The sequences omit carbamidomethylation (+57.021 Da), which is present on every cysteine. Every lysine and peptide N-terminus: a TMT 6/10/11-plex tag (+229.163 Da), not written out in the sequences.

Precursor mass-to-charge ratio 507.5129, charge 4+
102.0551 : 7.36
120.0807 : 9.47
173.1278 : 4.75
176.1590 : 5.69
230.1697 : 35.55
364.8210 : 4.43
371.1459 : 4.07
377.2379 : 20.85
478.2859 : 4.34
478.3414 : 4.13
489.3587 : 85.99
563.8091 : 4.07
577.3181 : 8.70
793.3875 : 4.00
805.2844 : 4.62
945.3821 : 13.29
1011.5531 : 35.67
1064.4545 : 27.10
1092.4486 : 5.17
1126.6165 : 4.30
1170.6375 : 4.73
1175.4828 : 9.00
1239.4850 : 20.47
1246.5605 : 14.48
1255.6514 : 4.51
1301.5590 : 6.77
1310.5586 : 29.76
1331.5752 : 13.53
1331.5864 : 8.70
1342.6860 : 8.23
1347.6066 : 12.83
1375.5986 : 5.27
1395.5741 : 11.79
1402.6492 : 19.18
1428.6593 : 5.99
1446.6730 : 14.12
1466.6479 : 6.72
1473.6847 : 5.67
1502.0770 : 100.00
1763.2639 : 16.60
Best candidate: FEASENFM[Oxidation]VTVLK, carrying a calcium ion in place of two protons (+37.947 Da) at an undetermined site
Match probability: 90%
Protein match: Eukaryotic translation initiation factor 5A (NEMVEDRAFT_v1g176002, A7T0N1); Position in protein: 131-143; Precursor neutral mass: 2026.022 Da
Fragment ions:
102.0551  imm E
120.0807  imm F
230.1697  cleaved tag
377.2379  b1
478.2859  a2
489.3587  y2
577.3181  b3
945.3821  b6
1064.4545  a7
1092.4486  b7
1175.4828  b8-CH4SO
1239.4850  b8
1375.5986  b10-CH4SO

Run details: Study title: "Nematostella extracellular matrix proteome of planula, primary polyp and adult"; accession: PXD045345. Sample species: Nematostella vectensis. The sample: material: decellularized mesoglea (extracellular matrix). The protease used was trypsin. Source instrument: Q Exactive.